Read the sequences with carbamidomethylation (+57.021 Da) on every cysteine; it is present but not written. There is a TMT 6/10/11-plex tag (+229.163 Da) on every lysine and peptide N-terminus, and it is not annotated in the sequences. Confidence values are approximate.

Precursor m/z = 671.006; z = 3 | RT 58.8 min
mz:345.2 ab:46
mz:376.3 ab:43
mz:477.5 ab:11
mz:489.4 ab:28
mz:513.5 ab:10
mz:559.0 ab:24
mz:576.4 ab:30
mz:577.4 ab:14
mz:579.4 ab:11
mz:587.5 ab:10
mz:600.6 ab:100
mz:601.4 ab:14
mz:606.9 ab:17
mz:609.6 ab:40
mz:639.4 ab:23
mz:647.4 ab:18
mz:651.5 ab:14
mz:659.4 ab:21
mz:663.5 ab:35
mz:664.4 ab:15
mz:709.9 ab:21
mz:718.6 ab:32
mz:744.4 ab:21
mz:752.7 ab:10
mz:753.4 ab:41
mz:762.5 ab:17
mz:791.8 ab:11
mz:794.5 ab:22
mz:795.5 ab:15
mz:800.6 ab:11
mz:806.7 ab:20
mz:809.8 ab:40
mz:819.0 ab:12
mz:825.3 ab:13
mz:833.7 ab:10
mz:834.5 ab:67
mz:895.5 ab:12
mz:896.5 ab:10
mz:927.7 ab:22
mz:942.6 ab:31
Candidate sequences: {"DPHVDCYTMSSIK": "99%"}
Formula: C81[13C]8H141N19[15N]2O27S2
Calculated monoisotopic mass: 2009.9956 Da
Bond coverage: 9 of 12
Protein: Flap endonuclease GEN homolog 1 (GEN1, Q17RS7)
Residues: 176-188
Species: Homo sapiens
Stretches of unproven order: P2-H3, V4-C6
Matched peaks: 376.3: y1 | 489.4: y2 | 576.4: y3 | 663.5: y4 | 794.5: y5 | 895.5: y6 | 345.2: b1 | 579.4: b3 | 477.5: b6 2+ | 559.0: b7 2+ | 718.6: b10 2+ | 609.6: b8 2+ or y8 2+ | 577.4: y3 iso1 | 664.4: y4 iso1

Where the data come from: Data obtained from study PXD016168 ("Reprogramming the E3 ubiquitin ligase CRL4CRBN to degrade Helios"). The material is from Homo sapiens. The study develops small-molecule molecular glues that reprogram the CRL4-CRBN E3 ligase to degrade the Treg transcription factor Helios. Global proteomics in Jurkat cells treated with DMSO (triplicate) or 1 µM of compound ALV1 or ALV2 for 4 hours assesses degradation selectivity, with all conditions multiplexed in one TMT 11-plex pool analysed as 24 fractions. Experimental condition: run type: fraction series; strain: Jurkat; material: cells; health: T-cell acute lymphoblastic leukemia cell line; time: 4 hours; tmt channels: vehicle (DMSO) x3, ALV1 1 µM, ALV2 1 µM; fraction: 4. Digestion of the proteins employed trypsin. Instrument = Orbitrap Fusion Lumos; fragmentation = CID. Low-resolution MS/MS; allow 0.5 m/z on fragment masses.